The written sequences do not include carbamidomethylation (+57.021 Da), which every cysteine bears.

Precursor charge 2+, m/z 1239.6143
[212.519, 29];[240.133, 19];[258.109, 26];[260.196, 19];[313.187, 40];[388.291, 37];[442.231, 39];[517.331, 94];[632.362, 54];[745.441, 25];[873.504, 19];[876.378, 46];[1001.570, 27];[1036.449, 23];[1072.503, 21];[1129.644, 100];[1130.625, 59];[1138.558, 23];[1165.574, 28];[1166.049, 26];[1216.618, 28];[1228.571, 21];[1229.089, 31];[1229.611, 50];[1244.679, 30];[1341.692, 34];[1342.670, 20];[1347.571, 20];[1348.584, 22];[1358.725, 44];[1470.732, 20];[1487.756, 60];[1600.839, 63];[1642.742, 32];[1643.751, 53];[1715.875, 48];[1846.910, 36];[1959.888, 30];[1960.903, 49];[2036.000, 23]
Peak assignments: y2 +LK 260.196, y3 +K 388.291, y4 +E 517.331, y5 +D 632.362, y6 +L 745.441, y7 +Q 873.504, y8 +Q 1001.570, y9 +K 1129.644, y10 +D 1244.679, y11 +N 1358.725, y12 +E 1487.756, b3 +LAQ 313.187, b4 +E 442.231, y11-NH3 1341.692, y12-NH3 1470.732, y19-H2O²⁺ 1138.558, int. QE 258.109
Best candidate: LAQESTM(ox)DVENDKQQLDEKLK, probability 90%
PTMs: oxidation on M7; Elemental formula: C102H172N28O41S; Monoisotopic mass: 2477.1955 Da; Precursor mass error: +7.5 ppm; Explained intensity: 47%; Protein's organism: Mus musculus; Observed mass: 2477.214 Da; Stretches of unproven order: L1-Q3, S5-V9, L20-K21

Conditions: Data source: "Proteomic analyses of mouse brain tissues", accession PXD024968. The specimen is from Mus musculus. The proteins underwent trypsin digestion. Fragmentation: HCD; instrument: Q Exactive HF.